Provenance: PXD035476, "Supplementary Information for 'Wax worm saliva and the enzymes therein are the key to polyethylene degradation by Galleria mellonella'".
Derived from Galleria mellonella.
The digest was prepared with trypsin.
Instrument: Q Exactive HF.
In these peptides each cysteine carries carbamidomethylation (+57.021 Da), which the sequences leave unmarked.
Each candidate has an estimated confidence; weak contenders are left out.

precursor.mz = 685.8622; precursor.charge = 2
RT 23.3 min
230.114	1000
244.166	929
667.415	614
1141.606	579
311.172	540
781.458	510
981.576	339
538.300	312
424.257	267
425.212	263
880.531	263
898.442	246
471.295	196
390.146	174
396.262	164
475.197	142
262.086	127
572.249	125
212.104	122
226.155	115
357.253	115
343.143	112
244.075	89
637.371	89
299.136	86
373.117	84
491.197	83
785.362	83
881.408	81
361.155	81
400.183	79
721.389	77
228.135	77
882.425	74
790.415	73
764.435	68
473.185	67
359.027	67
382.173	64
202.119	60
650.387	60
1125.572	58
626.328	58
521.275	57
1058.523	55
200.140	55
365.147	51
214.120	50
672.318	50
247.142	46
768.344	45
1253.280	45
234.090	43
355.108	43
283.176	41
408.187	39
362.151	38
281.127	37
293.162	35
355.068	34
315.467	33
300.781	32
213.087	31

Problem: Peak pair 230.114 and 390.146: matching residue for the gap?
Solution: The gap comes to 160.032. The residue that fits is cysteine (C) with carbamidomethylation, residue mass 160.031.

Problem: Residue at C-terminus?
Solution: That is lysine (K).

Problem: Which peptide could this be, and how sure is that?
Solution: TQCTVNPVNIPK
Estimated confidence: 99%

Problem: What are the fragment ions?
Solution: 200.140 int(NI-CO) | 202.119 a2 | 212.104 b2-H2O | 213.087 b2-NH3 | 214.120 int(VN) | 226.155 y2-H2O | 228.135 int(NI) | 230.114 b2 | 234.090 int(CT-CO) | 244.075 int(CT-H2O) | 244.166 y2 | 262.086 int(CT) | 311.172 int(VNP) | 343.143 int(CTV-H2O) | 357.253 y3 | 361.155 int(CTV) | 362.151 a3 | 373.117 b3-NH3 | 390.146 b3 | 424.257 int(PVNI) | 471.295 y4 | 473.185 b4-H2O | 475.197 int(CTVN) | 491.197 b4 | 572.249 b5-H2O | 626.328 y11-H2O²⁺ | 650.387 y6-NH3 | 667.415 y6 | 764.435 y7-NH3 | 781.458 y7 | 880.531 y8 | 882.425 b8-H2O | 981.576 y9 | 1141.606 y10